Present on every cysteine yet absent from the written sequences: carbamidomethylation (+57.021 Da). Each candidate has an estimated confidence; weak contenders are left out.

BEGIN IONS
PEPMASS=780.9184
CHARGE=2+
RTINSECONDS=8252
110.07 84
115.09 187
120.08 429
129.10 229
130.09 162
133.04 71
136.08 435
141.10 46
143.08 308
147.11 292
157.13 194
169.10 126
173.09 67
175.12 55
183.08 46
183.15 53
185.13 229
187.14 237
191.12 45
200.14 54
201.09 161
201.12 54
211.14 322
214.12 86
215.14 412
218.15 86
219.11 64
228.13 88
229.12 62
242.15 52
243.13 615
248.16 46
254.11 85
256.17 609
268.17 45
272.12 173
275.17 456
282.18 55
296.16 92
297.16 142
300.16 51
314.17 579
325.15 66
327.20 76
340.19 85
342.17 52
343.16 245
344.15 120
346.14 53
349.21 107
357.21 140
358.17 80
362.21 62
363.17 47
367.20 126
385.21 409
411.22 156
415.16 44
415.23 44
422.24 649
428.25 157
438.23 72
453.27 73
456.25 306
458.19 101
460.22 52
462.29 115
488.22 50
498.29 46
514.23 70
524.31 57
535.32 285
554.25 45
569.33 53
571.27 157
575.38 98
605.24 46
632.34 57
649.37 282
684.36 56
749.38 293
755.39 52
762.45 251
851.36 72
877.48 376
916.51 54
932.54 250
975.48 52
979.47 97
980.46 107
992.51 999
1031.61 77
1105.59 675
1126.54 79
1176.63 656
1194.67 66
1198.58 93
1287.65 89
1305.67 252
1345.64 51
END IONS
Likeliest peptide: AALEALDDLNLFGAK
Est. probability: 99%
Monoisotopic mass: 1559.8195 Da
Mass error: +1.7 ppm
Matched intensity: 70%
Bonds covered: 13 of 14
From protein: Phosphorylase b kinase regulatory subunit (phka1a, A0A8C4HTU6)
Species: Dicentrarchus labrax
Residues the ladder does not order: none
Annotated peaks: 147.11 is y1; 218.15 is y2; 275.17 is y3; 422.24 is y4; 535.32 is y5; 649.37 is y6; 762.45 is y7; 877.48 is y8; 992.51 is y9; 1105.59 is y10; 1176.63 is y11; 1305.67 is y12; 143.08 is b2; 256.17 is b3; 385.21 is b4; 456.25 is b5; 569.33 is b6; 684.36 is b7; 129.10 is y1-H2O; 130.09 is y1-NH3; 200.14 is y2-H2O; 201.12 is y2-NH3; 632.34 is y6-NH3; 975.48 is y9-NH3; 1287.65 is y12-H2O; 367.20 is b4-H2O; 438.23 is b5-H2O; 115.09 is a2; 357.21 is a4; 428.25 is a5; 157.13 is AL-CO internal; 173.09 is EA-CO internal; 183.08 is EA-H2O internal; 185.13 is AL internal; 201.09 is EA internal; 215.14 is LE-CO internal; 228.13 is LN internal; 229.12 is LD internal; 243.13 is LE internal; 296.16 is ALE-H2O internal; 300.16 is ALD internal; 314.17 is ALE internal; 343.16 is DLN internal; 344.15 is LDD internal; 458.19 is DDLN internal; 120.08 is imm. F

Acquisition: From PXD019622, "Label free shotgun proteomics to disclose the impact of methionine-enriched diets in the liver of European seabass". Taxon: Dicentrarchus labrax. Sample conditions: material: liver; time: 85 days of feeding. Protein digestion was performed with trypsin. The mass spectrometer used for acquisition was Q Exactive.